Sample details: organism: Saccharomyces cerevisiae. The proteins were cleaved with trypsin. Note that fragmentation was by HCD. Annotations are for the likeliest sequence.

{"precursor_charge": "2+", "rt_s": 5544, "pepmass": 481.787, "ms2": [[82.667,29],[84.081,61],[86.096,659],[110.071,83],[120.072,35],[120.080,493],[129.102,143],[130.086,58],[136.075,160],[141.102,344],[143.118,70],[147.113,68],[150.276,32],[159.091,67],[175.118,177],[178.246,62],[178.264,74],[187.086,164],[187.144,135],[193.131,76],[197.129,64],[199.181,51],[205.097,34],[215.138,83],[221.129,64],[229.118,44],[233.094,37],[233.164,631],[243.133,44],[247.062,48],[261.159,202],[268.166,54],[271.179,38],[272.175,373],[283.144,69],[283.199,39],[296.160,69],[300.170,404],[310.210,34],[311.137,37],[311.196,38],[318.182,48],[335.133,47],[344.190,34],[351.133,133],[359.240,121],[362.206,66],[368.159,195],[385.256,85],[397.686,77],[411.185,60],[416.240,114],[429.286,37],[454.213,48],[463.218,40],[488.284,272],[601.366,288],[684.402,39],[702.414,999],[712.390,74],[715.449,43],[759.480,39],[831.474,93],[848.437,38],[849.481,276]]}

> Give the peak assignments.
y1 = 147.113, y5 = 488.284, y6 = 601.366, y7 = 702.414, y8 = 849.481, b2 = 261.159, b3 = 362.206, y1-H2O = 129.102, y1-NH3 = 130.086, y7-H2O = 684.402, y8-H2O = 831.474, y8-H2O++ = 416.240, a2 = 233.164, int TI-CO = 187.144, int TI-H2O = 197.129, int TI = 215.138, imm. K-NH3 = 84.081, imm. L/I = 86.096, imm. F = 120.080

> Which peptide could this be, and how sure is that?
LFTIGGVQK 85% or something unlisted 15%

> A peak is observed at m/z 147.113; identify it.
The ion at m/z 147.113 is y1, corresponding to the last residue (K), charge 1+.